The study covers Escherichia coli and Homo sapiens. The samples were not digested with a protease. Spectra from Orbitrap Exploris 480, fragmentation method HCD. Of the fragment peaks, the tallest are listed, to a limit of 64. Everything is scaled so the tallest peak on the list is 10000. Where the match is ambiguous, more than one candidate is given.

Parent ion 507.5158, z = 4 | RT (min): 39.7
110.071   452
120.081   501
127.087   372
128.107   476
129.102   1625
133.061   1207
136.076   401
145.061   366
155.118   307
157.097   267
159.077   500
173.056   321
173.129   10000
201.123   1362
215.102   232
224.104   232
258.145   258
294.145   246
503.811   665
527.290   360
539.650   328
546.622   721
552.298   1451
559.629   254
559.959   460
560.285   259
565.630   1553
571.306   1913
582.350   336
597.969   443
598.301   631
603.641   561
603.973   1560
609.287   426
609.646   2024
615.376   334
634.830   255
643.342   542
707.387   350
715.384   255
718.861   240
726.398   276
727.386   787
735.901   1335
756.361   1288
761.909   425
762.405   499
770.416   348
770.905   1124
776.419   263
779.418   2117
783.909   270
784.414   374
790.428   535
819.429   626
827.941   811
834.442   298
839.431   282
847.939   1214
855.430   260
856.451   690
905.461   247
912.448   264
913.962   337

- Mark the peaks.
  133.061: y1, 145.061: internal SG, 173.056: internal DG, 173.129: a2, 201.123: b2, 215.102: internal VD, 552.298: y15+++, 571.306: y16+++, 609.646: y17+++, 634.830: y11-NH3++, 643.342: y11++, 707.387: y12++, 715.384: y7, 727.386: y13-NH3++, 735.901: y13++, 770.416: y14-H2O++, 770.905: y14-NH3++, 779.418: y14++, 819.429: y15-NH3++, 827.941: y15++, 847.939: y16-NH3++, 856.451: y16++, 905.461: y17-NH3++, 913.962: y17++

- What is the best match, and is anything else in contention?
  TVDGPSGKLWRDGRGALQN
ID confidence: 99%
Not ruled out: -
Probably co-isolated: TGVFTTMEK (2+), giving 159.077: b2, 258.145: b3, 609.287: y5, 756.361: y6, 855.430: y7, 912.448: y8